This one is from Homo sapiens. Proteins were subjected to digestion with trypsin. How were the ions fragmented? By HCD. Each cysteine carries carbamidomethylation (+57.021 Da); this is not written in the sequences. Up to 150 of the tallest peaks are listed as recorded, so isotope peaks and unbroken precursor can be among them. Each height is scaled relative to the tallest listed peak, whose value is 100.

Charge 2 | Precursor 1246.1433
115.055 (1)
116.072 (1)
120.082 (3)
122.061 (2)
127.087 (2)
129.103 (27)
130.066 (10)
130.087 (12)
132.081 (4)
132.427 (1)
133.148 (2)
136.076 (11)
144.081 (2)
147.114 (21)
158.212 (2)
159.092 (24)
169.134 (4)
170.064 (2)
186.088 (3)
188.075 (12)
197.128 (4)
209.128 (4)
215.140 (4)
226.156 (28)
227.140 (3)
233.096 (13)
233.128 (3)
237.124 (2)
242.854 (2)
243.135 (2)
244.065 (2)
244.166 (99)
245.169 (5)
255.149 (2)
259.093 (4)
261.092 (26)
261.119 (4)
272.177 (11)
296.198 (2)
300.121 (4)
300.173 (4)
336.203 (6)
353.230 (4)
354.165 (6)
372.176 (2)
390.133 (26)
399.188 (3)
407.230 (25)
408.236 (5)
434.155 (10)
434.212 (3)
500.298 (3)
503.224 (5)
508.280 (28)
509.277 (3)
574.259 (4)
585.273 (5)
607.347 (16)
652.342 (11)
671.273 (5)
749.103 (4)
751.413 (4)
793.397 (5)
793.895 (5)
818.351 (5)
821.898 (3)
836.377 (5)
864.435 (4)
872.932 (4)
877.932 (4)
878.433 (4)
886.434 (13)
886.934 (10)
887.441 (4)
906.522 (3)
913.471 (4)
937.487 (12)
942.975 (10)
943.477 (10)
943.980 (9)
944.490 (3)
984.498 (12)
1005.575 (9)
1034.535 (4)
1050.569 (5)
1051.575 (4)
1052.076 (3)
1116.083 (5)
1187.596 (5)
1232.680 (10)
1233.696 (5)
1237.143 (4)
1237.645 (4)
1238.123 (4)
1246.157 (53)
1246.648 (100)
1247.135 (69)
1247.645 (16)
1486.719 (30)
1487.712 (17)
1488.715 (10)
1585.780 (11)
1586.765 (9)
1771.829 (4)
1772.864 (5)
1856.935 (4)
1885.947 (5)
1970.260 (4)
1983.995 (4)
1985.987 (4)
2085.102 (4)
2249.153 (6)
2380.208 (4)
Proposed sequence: MEEIANFPVRPSDVWIVTYPK
Assignment confidence: 0.99
Modifications: none
Theoretical neutral mass: 2490.2617 Da
Share of listed intensity explained: 59%
Bonds covered: 13 of 20
Residues the ladder does not order: M1-E2, N6-R10, P11-D13
Explained peaks: 147.114 y1, 244.166 y2, 407.230 y3, 508.280 y4, 607.347 y5, 906.522 y7, 1005.575 y8, 1116.083 y19²⁺, 261.092 b2, 390.133 b3, 503.224 b4, 574.259 b5, 1187.596 b10, 1486.719 b13, 1585.780 b14, 793.397 b14²⁺, 1771.829 b15, 886.434 b15²⁺, 942.975 b16²⁺, 1983.995 b17, 129.103 y1-H2O, 130.087 y1-NH3, 226.156 y2-H2O, 227.140 y2-NH3, 2085.102 y18-NH3, 671.273 b6-NH3, 818.351 b7-NH3, 877.932 b15-NH3²⁺, 1034.535 b18-NH3²⁺, 233.096 a2, 1237.143 p-H2O²⁺, 169.134 internal-PV-CO, 186.088 internal-AN, 197.128 internal-PV, 215.140 internal-EI-CO, 243.135 internal-EI, 259.093 internal-EE, 272.177 internal-WI-CO, 300.121 internal-PSD, 300.173 internal-WI, 353.230 internal-PVR, 354.165 internal-EEI-H2O, 372.176 internal-EEI, 399.188 internal-PSDV, 500.298 internal-FPVR, 585.273 internal-PSDVW, 652.342 internal-PVRPSD, 120.082 immonium F, 136.076 immonium Y, 159.092 immonium W, 245.169 y2 isotope, 408.236 y3 isotope, 793.895 b14²⁺ isotope, 878.433 b15-NH3²⁺ isotope, 886.934 b15²⁺ isotope, 887.441 b15²⁺ 2nd isotope, 943.477 b16²⁺ isotope, 943.980 b16²⁺ 2nd isotope, 1237.645 p-H2O²⁺ isotope, 1487.712 b13 isotope, 1488.715 b13 2nd isotope